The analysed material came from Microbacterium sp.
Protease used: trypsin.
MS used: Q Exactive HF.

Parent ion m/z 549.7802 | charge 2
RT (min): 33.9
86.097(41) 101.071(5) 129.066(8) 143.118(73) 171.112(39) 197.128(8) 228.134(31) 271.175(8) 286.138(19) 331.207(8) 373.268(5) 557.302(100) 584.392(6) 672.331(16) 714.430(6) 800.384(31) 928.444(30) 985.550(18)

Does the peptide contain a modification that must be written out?
None to report.

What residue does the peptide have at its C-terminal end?
Arginine, i.e. R.

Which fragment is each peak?
- y3, 331.207
- y5, 557.302
- y6, 672.331
- y8, 800.384
- y10, 928.444
- b2, 171.112
- b3, 228.134
- a2, 143.118
- internal GA-CO, 101.071
- internal GA, 129.066
- internal EVG, 286.138
- L/I immonium, 86.097

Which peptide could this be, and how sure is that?
GLGAGADPEVGR
Chance of being right: 99%

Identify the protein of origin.
Cell division protein FtsZ (ftsZ, A0A2T7WW93, Microbacterium testaceum), residues 65 to 76 (shared; other genes: 1).